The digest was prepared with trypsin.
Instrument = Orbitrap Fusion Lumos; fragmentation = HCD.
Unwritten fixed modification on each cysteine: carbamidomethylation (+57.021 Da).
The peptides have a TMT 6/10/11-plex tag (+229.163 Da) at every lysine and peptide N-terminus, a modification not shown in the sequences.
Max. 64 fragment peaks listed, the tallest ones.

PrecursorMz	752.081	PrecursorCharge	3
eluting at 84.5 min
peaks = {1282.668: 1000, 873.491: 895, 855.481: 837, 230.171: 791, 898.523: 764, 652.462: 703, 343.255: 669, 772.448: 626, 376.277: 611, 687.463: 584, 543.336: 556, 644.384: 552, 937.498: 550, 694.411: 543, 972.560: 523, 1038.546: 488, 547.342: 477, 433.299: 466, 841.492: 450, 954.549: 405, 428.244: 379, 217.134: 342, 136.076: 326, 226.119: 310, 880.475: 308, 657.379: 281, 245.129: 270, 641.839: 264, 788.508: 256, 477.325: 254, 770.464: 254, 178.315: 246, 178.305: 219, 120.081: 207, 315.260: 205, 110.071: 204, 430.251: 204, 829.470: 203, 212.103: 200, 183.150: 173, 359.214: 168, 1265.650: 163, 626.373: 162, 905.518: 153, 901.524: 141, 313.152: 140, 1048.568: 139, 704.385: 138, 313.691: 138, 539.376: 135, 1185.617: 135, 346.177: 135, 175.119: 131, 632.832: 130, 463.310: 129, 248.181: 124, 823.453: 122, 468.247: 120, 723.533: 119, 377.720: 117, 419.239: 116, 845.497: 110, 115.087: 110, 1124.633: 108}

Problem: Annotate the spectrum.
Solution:
1282.668: y10+
873.491: b6+
855.481: b6-H2O+
230.171: intact tag
772.448: b5+
376.277: y1+
543.336: b3+
644.384: b4+
937.498: y7+
694.411: y4+
972.560: b7+
1038.546: y8+
547.342: y3+
433.299: y2+
954.549: b7-H2O+
217.134: int(PF-CO)
880.475: y6+
245.129: int(PF)
641.839: y10++
120.081: immonium F
430.251: b2+
359.214: b1+
1265.650: y10-NH3+
626.373: b4-H2O+
1185.617: y9+
346.177: int(PFT)
632.832: y10-H2O++
823.453: y5+
845.497: a6+

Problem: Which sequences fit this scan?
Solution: EALTQTVPFTGGEFNGK (99%)

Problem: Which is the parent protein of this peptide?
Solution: (thale cress) hypothetical protein (AT9943_LOCUS8805, A0A7G2EEL2), residues 145 to 161; it is shared, with other genes numbering 2.

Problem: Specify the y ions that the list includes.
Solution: y1, y2, y3, y4, y5, y6, y7, y8, y9 and y10.

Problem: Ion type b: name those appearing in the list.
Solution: b1, b2, b3, b4, b5, b6 and b7.

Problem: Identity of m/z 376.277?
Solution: m/z 376.277 represents y1+, namely the last residue (K), charge 1+.